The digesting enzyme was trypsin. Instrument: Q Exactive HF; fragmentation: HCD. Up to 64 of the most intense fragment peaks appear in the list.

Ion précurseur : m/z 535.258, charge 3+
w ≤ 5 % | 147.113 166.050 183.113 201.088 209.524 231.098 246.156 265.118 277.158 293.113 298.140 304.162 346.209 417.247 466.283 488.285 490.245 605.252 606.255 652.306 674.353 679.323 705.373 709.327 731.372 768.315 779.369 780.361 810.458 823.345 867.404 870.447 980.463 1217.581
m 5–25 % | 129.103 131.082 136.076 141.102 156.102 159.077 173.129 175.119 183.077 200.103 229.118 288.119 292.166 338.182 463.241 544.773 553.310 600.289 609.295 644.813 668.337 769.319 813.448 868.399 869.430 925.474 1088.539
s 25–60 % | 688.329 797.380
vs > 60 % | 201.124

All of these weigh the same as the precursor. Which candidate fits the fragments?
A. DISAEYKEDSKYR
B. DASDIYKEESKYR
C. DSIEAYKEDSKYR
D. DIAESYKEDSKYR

(A)

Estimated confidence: almost certain
Fragment annotation:
| m/z | ion |
|---|---|
| 131.08 | SA-CO internal |
| 136.08 | imm. Y |
| 159.08 | SA internal |
| 175.12 | y_1+ |
| 183.08 | AE-H2O internal |
| 201.09 | AE internal |
| 201.12 | a_2+ |
| 229.12 | b_2+ |
| 265.12 | EY-CO internal |
| 277.16 | y_4++ |
| 288.12 | SAE internal |
| 292.17 | YK internal |
| 293.11 | EY internal |
| 298.14 | b_3-H2O+ |
| 338.18 | y_2+ |
| 463.24 | y_7++ |
| 544.77 | y_8++ |
| 553.31 | y_4+ |
| 600.29 | y_9-H2O++ |
| 609.30 | y_9++ |
| 644.81 | y_10++ |
| 668.34 | y_5+ |
| 679.32 | y_11-H2O++ |
| 688.33 | y_11++ |
| 779.37 | y_6-H2O+ |
| 780.36 | y_6-NH3+ |
| 797.38 | y_6+ |
| 925.47 | y_7+ |
| 1088.54 | y_8+ |
| 1217.58 | y_9+ |